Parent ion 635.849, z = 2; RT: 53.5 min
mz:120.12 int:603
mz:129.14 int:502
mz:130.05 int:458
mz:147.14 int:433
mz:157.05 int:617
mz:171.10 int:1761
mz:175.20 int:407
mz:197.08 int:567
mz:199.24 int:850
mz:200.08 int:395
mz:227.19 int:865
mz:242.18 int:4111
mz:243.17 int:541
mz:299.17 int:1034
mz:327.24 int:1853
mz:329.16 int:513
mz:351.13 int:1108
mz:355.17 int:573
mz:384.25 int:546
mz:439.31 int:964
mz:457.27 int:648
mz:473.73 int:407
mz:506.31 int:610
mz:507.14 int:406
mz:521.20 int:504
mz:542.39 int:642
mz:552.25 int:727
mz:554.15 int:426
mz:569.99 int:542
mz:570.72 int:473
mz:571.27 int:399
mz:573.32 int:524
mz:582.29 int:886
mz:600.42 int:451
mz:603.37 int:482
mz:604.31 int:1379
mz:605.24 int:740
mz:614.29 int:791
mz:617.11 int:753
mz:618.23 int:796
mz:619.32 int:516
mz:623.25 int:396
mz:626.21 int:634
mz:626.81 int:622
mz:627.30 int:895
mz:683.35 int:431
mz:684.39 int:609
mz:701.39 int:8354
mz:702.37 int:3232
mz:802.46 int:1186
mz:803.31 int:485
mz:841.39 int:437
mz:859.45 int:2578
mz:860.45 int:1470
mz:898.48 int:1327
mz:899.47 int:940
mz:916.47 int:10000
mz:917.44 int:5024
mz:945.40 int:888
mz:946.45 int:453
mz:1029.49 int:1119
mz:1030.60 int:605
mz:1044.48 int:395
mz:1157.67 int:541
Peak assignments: {"y1 +R": 175.20, "y5": 604.31, "y6 +P": 701.39, "y6²⁺": 351.13, "y7 +T": 802.46, "y8 +G": 859.45, "y9 +G": 916.47, "y10 +I": 1029.49, "y12 +GA": 1157.67, "b2 +IG": 171.10, "b3 +A": 242.18, "b4 +I": 355.17, "y1-H2O": 157.05, "y6-H2O": 683.35, "y6-NH3": 684.39, "y8-H2O": 841.39, "y9-H2O": 898.48, "b7-H2O": 552.25, "a4": 327.24, "a5": 384.25, "precursor-H2O²⁺": 626.81, "F immonium": 120.12, "y6+i": 702.37, "y7+i": 803.31, "y8+i": 860.45, "y9+i": 917.44, "y10+i": 1030.60}
Matches:
#1 IGAIGGTPPAFNR: 99%
Mods: none | Elemental formula: C57H91N17O16 | Calculated monoisotopic mass: 1269.6830 Da | Matched intensity: 69% | Species: Homo sapiens | Neutral mass: 1269.683 Da | Cleavage: one end was not made by the enzyme | Residues the ladder does not order: P9-N12

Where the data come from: organism=Homo sapiens. Sample details: clinical group: ovarian surgery patients. The proteins underwent trypsin digestion. Mass spectrometer: Orbitrap Eclipse. Fragmentation method: HCD. Fragment tolerance: 0.5 m/z.